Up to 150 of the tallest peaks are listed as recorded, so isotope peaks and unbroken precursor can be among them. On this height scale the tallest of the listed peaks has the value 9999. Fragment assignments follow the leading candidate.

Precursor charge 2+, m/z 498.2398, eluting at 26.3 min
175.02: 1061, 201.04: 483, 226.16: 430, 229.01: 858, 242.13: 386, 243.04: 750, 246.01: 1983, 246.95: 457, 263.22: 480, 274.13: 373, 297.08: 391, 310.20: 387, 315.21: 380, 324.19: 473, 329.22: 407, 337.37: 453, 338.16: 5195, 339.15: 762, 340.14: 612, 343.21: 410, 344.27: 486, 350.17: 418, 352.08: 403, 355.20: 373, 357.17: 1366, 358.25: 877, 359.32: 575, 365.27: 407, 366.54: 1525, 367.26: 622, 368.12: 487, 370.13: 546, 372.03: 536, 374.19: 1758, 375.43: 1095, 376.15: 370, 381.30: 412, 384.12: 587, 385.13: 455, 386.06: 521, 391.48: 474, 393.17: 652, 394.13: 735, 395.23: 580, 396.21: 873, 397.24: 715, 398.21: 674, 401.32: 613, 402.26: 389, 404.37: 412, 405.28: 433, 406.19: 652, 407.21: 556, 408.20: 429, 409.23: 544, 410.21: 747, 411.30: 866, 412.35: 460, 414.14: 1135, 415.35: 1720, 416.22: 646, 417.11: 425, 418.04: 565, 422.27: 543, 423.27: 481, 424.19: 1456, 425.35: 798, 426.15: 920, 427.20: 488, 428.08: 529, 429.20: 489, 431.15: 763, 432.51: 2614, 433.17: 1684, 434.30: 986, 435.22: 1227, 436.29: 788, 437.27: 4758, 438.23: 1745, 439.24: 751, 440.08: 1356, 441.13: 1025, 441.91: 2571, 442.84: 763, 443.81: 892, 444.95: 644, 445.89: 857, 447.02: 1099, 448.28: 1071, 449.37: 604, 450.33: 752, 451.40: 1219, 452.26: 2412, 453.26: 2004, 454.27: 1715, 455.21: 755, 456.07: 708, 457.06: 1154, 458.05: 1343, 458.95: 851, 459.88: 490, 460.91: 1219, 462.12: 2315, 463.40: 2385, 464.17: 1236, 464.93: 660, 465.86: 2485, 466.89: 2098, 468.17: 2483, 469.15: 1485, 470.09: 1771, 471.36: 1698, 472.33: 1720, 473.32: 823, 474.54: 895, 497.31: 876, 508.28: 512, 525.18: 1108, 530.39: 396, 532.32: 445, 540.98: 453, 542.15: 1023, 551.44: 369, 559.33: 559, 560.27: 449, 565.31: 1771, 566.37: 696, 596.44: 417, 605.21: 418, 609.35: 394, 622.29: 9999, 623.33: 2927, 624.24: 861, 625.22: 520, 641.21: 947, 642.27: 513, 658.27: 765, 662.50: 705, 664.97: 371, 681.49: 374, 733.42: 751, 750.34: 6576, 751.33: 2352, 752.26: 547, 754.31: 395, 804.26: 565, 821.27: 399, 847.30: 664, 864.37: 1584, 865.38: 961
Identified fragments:
ion	m/z
y1 +R	175.02
y2 +Y	338.16
y3 +V	437.27
y4 +Q	565.31
y5 +G	622.29
y6 +Q	750.34
y7 +N	864.37
b2 +MN	246.01
b3 +Q	374.19
b4 +G	431.15
b6 +QV	658.27
b7 +Y	821.27
b2-NH3	229.01
b3-NH3	357.17
b4-NH3	414.14
b5-NH3	542.15
b6-NH3	641.21
y3+i	438.23
y4+i	566.37
y5+i	623.33
b6-NH3+i	642.27
y6+i	751.33
y7+i	865.38
Peptide matches:
1. MNQGQVYR (very strong)
Mods: none | Intensity explained: 33% | Bond coverage: 7 of 7 | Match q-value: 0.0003 | Precursor neutral mass: 994.465 Da | Residues the ladder does not order: none

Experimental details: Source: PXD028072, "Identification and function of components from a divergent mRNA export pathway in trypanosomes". The biological source of the sample is Trypanosoma cruzi Dm28c. The study looks for protein interactors of the mRNA export factors TcSub2 and TceIF4AIII in Trypanosoma cruzi, to find new parts of the trypanosome mRNA maturation and export machinery. Each bait purification is paired with a wild-type control purification. Experimental condition: strain: Dm28c; genotype: wild type. Enzyme: trypsin. Note that the instrument was LTQ Orbitrap XL ETD. Low-resolution MS/MS; allow 0.5 m/z on fragment masses.